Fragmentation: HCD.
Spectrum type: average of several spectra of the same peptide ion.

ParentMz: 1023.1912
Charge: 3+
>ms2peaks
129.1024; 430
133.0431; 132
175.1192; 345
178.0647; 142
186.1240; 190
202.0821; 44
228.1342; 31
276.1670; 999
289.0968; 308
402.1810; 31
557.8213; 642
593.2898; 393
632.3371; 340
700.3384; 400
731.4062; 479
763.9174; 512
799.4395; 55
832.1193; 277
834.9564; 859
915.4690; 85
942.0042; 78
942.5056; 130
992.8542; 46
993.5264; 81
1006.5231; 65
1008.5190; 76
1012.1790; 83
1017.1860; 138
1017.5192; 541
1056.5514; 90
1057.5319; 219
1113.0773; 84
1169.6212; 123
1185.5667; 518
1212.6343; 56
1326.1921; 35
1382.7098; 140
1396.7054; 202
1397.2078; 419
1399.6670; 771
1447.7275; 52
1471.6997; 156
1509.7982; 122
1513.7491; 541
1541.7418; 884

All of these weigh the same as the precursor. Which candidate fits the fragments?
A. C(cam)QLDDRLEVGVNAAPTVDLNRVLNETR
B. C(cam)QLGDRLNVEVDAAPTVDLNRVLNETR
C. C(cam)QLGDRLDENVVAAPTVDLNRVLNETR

B fits best. b and y ions with a match: 14 for A, 20 for B and 16 for C.

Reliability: 0.99
Fragment ions:
y1: 175.12
y2: 276.17
y5: 632.34
y6: 731.41
y9^2: 557.82
y13^2: 763.92
y14^2: 799.44
y15^2: 834.96
y17^2: 942.00
y18^2: 1006.52
y20^2: 1113.08
y21^2: 1169.62
b2: 289.10
b3: 402.18
b10: 1185.57
b10^2: 593.29
b12: 1399.67
b12^2: 700.34
b14: 1541.74
b25^2: 1396.71
y10-NH3: 1212.63
y13-NH3: 1509.80
a1: 133.04
a14: 1513.75
precursor-H2O^3: 1017.19
precursor-NH3^3: 1017.52
internal LN: 228.13
y17^2 isotope: 942.51
b25^2 isotope: 1397.21